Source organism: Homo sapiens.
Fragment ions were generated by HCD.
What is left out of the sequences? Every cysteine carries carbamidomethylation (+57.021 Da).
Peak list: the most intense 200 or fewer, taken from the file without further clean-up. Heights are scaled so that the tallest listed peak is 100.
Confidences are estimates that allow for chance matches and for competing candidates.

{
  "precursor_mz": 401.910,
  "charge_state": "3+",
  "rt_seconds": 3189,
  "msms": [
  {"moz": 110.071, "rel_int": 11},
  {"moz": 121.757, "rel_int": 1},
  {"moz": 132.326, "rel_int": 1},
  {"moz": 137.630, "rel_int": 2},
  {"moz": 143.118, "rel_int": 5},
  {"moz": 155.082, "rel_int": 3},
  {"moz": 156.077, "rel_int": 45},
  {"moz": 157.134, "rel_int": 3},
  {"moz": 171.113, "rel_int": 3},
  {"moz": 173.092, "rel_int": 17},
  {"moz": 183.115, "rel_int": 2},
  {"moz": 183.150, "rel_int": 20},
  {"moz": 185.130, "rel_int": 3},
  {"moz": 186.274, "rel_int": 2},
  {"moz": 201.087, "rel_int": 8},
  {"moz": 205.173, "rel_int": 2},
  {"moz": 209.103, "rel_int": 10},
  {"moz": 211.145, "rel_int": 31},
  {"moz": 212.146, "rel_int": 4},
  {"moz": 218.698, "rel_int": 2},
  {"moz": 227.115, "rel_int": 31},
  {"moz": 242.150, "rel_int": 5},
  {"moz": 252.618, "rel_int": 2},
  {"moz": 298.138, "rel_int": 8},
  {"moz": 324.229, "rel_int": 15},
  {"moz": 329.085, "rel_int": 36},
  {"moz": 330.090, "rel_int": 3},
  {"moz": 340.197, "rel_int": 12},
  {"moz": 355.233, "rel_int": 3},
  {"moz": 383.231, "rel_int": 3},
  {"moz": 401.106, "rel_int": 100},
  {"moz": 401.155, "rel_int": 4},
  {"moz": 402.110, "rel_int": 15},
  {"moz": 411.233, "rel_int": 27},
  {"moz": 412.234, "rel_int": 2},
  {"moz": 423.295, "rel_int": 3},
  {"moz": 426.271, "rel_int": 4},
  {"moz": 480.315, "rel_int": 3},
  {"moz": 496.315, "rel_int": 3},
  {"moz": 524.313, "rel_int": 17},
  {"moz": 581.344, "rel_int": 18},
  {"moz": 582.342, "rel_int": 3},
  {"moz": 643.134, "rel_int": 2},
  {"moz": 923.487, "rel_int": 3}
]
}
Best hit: AEPLIVGLALAH
Est. probability: 0.99
Modifications: none | Share of listed intensity explained: 62% | Source protein: C5a anaphylatoxin chemotactic receptor 2 (C5AR2, Q9P296) | Stretches of unproven order: A1-E2, G7-L8
Ions assigned: 110.071 imm(H), 143.118 int(GL-CO), 156.077 y1, 157.134 int(LA-CO), 171.113 int(GL), 173.092 a2, 183.150 int(PL-CO), 185.130 int(LA), 201.087 b2, 209.103 y2-H2O, 211.145 int(PL), 212.146 int(PL) iso1, 227.115 y2, 242.150 int(GLA), 298.138 b3, 324.229 int(PLI), 340.197 y3, 355.233 int(GLAL), 411.233 y4, 412.234 y4 iso1, 423.295 int(PLIV), 480.315 int(PLIVG), 496.315 a5, 524.313 b5, 581.344 y6, 582.342 y6 iso1